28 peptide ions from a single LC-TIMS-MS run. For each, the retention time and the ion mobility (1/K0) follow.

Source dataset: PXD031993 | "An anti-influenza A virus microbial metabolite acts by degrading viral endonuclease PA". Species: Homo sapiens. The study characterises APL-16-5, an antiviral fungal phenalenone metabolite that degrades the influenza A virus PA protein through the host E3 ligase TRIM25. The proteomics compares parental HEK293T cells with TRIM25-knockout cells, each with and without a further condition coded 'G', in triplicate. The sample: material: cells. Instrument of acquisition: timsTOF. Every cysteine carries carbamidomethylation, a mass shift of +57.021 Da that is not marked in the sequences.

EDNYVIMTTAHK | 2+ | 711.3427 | 25.1 min | 1.024
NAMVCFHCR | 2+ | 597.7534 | 17.5 min | 0.918
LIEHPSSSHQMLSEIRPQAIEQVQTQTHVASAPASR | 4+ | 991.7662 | 40.9 min | 1.057
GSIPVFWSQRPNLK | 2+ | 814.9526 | 52.6 min | 1.104
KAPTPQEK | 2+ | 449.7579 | 4.2 min | 0.790
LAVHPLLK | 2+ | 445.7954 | 27.0 min | 0.836
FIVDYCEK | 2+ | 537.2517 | 34.6 min | 0.877
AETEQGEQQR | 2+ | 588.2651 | 5.3 min | 0.885
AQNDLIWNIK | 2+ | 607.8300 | 52.6 min | 0.942
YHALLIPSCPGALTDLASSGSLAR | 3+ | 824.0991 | 70.1 min | 1.027
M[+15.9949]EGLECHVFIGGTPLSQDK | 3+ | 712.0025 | 47.9 min | 0.905
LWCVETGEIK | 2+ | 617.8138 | 44.1 min | 0.927
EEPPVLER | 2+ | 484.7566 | 21.1 min | 0.840
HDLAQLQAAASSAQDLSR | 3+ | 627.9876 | 41.2 min | 0.966
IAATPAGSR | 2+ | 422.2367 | 12.6 min | 0.780
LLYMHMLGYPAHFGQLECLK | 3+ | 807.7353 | 67.6 min | 0.992
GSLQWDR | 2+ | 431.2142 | 21.5 min | 0.776
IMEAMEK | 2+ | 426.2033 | 14.5 min | 0.780
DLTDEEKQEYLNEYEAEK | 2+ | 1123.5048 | 38.0 min | 1.209
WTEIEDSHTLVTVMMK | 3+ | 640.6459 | 59.7 min | 0.856
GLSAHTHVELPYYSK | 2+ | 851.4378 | 31.8 min | 1.116
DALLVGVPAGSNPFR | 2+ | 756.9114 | 66.3 min | 1.043
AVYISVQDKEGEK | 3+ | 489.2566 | 18.4 min | 0.798
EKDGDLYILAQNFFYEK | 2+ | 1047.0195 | 79.0 min | 1.226
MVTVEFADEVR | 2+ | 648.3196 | 48.3 min | 0.950
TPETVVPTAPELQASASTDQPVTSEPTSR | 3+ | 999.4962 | 49.4 min | 1.163
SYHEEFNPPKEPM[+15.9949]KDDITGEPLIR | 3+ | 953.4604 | 37.0 min | 1.031
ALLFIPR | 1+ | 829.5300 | 56.9 min | 1.130